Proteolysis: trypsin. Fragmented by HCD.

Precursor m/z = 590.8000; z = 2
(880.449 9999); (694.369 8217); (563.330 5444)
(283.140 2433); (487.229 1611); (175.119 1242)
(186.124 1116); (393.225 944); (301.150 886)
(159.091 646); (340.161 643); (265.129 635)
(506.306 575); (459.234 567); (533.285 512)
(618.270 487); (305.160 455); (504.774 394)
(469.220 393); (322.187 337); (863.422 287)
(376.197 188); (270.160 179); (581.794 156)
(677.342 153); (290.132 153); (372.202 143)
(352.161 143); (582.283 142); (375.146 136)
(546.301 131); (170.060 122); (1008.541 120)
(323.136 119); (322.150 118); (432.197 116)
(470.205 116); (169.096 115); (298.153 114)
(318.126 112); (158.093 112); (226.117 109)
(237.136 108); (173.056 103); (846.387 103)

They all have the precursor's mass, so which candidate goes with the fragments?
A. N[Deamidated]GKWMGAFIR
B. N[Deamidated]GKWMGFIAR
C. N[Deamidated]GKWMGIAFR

N[Deamidated]GKWMGIAFR, listed as C.

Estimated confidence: 99%
Fragment matches:
- y1-NH3, 158.093
- Imm-W, 159.091
- b2, 173.056
- y1, 175.119
- GK internal, 186.124
- b3-H2O, 283.140
- WM-CO internal, 290.132
- b3, 301.150
- y2-NH3, 305.160
- WM internal, 318.126
- y2, 322.187
- GKW internal, 372.202
- WMG internal, 375.146
- y3-NH3, 376.197
- y3, 393.225
- a4, 459.234
- b4-H2O, 469.220
- b4-NH3, 470.205
- b4, 487.229
- y8^2+, 504.774
- y4, 506.306
- y9^2+, 533.285
- y5-NH3, 546.301
- y5, 563.330
- parent-H2O^2+, 581.794
- parent-NH3^2+, 582.283
- b5, 618.270
- y6-NH3, 677.342
- y6, 694.369
- y7-NH3, 863.422
- y7, 880.449
- y8, 1008.541